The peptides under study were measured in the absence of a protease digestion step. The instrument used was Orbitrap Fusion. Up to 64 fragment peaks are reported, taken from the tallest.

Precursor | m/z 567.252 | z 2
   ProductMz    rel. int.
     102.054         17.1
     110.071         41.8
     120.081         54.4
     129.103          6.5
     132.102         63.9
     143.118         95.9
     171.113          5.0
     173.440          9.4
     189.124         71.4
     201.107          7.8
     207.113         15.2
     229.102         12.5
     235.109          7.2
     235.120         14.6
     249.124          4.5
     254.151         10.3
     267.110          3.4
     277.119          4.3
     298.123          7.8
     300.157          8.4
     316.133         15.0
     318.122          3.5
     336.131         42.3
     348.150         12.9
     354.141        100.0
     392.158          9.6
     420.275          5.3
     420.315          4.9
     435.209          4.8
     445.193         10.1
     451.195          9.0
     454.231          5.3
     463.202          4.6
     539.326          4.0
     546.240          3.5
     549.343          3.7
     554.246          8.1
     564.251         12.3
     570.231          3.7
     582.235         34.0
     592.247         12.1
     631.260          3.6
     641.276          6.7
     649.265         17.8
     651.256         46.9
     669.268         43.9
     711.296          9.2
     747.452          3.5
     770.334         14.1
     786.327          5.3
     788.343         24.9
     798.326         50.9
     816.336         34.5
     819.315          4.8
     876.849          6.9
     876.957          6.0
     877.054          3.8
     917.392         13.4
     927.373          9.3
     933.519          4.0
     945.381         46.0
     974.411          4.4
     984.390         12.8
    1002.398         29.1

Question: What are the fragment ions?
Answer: 102.054 [immonium E], 110.071 [immonium H], 120.081 [immonium F], 132.102 [y1], 171.113 [y2-H2O], 189.124 [y2], 201.107 [int PM-CO], 207.113 [int SF-CO], 229.102 [int PM], 235.109 [int SF], 235.120 [int HP], 249.124 [int FE-CO], 267.110 [int EH], 277.119 [int FE], 298.123 [int PMS-H2O], 300.157 [y3-H2O], 316.133 [int PMS], 336.131 [b3-H2O], 354.141 [b3], 451.195 [b4], 463.202 [int PMSF], 582.235 [b5], 592.247 [int PMSFE], 641.276 [a6], 649.265 [int PMSFEG], 651.256 [b6-H2O], 669.268 [b6], 788.343 [a7], 798.326 [b7-H2O], 816.336 [b7], 927.373 [b8-H2O], 945.381 [b8], 974.411 [a9], 984.390 [b9-H2O], 1002.398 [b9]

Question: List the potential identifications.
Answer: SEHPMSFEGI (prob. 0.99)

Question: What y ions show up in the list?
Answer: y1 and y2.

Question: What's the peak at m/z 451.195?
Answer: The peak at m/z 451.195 is b4: the first 4 residues (SEHP), charge 1+.

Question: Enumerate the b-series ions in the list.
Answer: b3, b4, b5, b6, b7, b8 and b9.